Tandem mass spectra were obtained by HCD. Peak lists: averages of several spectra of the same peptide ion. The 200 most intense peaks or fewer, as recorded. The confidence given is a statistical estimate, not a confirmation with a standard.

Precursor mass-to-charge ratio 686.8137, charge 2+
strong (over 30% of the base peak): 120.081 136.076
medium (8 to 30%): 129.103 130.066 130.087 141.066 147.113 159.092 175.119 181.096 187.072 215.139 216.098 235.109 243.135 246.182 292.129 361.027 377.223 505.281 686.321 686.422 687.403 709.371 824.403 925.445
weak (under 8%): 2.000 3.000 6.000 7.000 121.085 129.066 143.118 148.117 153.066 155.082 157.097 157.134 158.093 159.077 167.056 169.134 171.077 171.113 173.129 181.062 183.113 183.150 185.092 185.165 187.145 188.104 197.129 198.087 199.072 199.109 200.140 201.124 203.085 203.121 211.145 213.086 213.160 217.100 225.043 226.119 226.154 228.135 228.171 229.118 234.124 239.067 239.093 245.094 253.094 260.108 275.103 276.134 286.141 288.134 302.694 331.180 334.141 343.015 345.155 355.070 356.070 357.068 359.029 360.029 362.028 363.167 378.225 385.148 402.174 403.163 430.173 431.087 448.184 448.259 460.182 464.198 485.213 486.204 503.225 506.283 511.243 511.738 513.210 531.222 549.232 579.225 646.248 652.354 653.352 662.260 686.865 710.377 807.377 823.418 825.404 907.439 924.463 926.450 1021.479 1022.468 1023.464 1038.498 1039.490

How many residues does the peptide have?
It has 13 residues.

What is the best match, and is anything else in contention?
ADFNTN[Deamidated]GFGAMVK
Assignment confidence: 99%

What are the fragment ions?
- y1, 147.113
- y2, 246.182
- y3, 377.223
- y4, 448.259
- y5, 505.281
- y6, 652.354
- y7, 709.371
- y8, 824.403
- y9, 925.445
- y10, 1039.490
- b2, 187.072
- b3, 334.141
- b4, 448.184
- b5, 549.232
- y1-18, 129.103
- y1-17, 130.087
- y2-18, 228.171
- y8-17, 807.377
- y9-18, 907.439
- y10-18, 1021.479
- y10-17, 1022.468
- y10-18(2+), 511.243
- y10-17(2+), 511.738
- b4-18, 430.173
- b5-18, 531.222
- b6-18, 646.248
- a2, 159.077
- int(GA), 129.066
- int(NT-28), 188.104
- int(NT-18), 198.087
- int(AM), 203.085
- int(NT), 216.098
- int(GAM), 260.108
- int(FGA), 276.134
- int(FNT-18), 345.155
- int(FNT), 363.167
- immonium F, 120.081
- immonium F M+1, 121.085
- y1 M+1, 148.117
- y3 M+1, 378.225
- y5 M+1, 506.283
- y6 M+1, 653.352
- y7 M+1, 710.377
- y8 M+1, 825.404
- y9 M+1, 926.450
- y10-17 M+1, 1023.464

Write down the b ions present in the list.
b2, b3, b4 and b5.

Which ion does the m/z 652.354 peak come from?
The signal at m/z 652.354 is annotated y6: the last 6 residues (FGAMVK), charge 1+.

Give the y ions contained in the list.
y1, y2, y3, y4, y5, y6, y7, y8, y9 and y10.